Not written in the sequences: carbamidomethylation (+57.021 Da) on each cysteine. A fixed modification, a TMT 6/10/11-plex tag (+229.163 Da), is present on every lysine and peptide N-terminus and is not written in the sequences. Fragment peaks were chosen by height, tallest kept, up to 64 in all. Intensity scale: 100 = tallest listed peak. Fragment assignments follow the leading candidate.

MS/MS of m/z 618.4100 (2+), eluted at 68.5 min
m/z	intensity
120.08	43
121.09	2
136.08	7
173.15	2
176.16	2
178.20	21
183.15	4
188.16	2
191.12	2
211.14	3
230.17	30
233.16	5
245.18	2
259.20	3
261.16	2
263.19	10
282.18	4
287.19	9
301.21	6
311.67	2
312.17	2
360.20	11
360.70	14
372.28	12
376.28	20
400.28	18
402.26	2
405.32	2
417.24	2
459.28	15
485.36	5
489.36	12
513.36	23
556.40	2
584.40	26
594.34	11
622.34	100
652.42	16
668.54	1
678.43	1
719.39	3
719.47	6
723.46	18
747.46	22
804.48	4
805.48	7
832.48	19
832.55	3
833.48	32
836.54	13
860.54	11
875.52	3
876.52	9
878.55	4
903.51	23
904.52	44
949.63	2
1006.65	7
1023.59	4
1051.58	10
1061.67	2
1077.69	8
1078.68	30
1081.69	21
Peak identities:
ion	m/z
immonium Y	136.08
tag ion	230.17
a1	259.20
b1	287.19
a2	372.28
y1	376.28
b2	400.28
a3	485.36
y2	489.36
b3	513.36
a4	556.40
b4	584.40
y3	652.42
a5	719.47
y4	723.46
b5	747.46
a6	832.55
y5	836.54
b6	860.54
y6	949.63
First choice: GLLAYLK (prob. 85%); else GLLAYIK (prob. 10%)
Modified residues: only the fixed ones
Chemical formula: C54[13C]8H104N10[15N]2O13
Mass error: -0.0 ppm
Explained intensity: 34%
Observed mass: 1234.805 Da
Residues whose order the peaks leave open: none

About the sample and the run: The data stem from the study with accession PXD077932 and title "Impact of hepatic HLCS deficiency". The sample was taken from Mus musculus. The sample: run type: fraction series; material: liver; genotype: Hlcs floxed; time: 24 h fasted; tmt mix: eGFP-injected control and iCre-injected Hlcs liver knockout; fraction: 24. Proteins were cut into peptides with trypsin. Acquired on Orbitrap Fusion Lumos with HCD.